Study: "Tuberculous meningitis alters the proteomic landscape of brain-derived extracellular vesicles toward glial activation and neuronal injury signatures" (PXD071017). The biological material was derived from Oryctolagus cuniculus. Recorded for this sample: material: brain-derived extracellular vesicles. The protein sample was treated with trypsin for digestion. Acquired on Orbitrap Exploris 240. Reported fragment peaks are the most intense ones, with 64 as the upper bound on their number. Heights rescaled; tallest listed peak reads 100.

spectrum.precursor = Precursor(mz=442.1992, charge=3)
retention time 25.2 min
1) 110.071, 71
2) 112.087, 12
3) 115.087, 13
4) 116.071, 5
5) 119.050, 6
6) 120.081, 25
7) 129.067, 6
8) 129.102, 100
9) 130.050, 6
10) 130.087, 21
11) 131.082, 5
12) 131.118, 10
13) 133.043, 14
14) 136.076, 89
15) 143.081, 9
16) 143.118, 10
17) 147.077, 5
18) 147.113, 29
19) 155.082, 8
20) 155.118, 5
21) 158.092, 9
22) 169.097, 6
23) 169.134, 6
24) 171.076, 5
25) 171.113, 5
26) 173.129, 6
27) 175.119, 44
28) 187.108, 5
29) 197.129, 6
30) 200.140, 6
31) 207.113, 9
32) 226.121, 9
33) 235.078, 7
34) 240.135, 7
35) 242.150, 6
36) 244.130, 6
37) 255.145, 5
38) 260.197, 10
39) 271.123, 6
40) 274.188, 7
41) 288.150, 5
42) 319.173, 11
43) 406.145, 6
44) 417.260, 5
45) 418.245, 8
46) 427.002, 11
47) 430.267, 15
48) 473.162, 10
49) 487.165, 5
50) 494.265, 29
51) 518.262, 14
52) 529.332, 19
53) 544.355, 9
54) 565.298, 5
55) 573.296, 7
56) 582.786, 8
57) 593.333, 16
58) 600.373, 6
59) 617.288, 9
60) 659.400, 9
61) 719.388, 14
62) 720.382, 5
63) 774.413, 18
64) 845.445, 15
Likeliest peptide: C(+57.02)EC(+57.02)RPGFVGSR - 99%
Modifications: carbamidomethylation on C1 and carbamidomethylation on C3
Molecular formula: C53H85N19O17S2
Calculated monoisotopic mass: 1323.5812 Da
Protein: Laminin subunit gamma-1 (LAMC1, G1T4M1)
Location: 400-410
Measured neutral mass: 1323.576 Da
Order not shown by the fragments: C3-R4, P5-F7, G9-S10
Ions assigned: Imm-R-NH3 = 112.087, Imm-F = 120.081, a1 = 133.043, y1-NH3 = 158.092, y1 = 175.119, y3 = 319.173, y4 = 418.245, y9++ = 518.262, y10++ = 582.786, y7 = 719.388